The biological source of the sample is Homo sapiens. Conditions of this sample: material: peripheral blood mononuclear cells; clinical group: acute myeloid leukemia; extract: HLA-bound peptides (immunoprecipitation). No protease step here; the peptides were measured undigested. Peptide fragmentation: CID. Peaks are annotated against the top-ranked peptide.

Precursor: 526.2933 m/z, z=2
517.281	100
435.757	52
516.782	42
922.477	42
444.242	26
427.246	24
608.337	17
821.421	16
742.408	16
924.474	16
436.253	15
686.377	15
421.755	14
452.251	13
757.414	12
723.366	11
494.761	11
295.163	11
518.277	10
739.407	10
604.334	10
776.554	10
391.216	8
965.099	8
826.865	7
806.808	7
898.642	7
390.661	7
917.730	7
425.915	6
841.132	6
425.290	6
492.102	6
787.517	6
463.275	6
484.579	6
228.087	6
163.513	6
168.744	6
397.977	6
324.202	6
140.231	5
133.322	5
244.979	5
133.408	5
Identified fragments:
- 295.16: y2
- 435.76: b8++
- 444.24: b4
- 517.28: parent-H2O++
- 608.34: y5
- 686.38: b6
- 723.37: y6
- 739.41: b7-H2O
- 757.41: b7
ID: KSIDNKALY 0.99
Elemental formula: C47H78N12O15; Calculated monoisotopic mass: 1050.5710 Da; Explained intensity: 40%; Cleavages seen: 5 of 8; Residues whose order the peaks leave open: K1-I3, N5-K6